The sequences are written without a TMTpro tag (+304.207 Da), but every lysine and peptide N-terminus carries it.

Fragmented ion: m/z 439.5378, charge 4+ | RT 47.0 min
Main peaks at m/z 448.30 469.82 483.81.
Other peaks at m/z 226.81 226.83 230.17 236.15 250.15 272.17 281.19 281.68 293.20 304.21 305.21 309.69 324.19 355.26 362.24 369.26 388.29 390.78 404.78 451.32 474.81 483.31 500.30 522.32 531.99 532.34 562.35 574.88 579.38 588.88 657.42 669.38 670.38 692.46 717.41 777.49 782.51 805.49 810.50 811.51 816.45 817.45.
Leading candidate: KASAPLQK
Certainty: almost certain
Alternative assignments: nothing close
Modifications: only the fixed ones
Calculated monoisotopic mass: 1754.1236 Da
Error: -0.9 ppm
Intensity explained: 66%
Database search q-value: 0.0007
Source protein: LysM domain-containing protein (Bd0063, Q6MRL4)
Position in protein: 170-177
Taxon: Bdellovibrio bacteriovorus
Precursor neutral mass: 1754.122 Da
Explained peaks: 451.32 y1, 579.38 y2, 692.46 y3, 369.26 b1^2+, 404.78 b2^2+, 448.30 b3^2+, 483.81 b4^2+, 532.34 b5^2+, 588.88 b6^2+, 562.35 y2-17, 281.68 y2-17^2+, 474.81 b4-18^2+, 305.21 cleaved tag

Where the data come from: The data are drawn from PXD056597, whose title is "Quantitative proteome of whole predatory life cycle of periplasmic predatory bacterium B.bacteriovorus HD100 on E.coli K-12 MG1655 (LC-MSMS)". The sample originates from Bdellovibrio bacteriovorus HD100. Experimental condition: strain: HD100 and K-12 MG1655; material: cell pellet; genotype: wild type; medium: Ca/HEPES buffer. Proteins were cut into peptides with trypsin. Recorded on Orbitrap Fusion Lumos.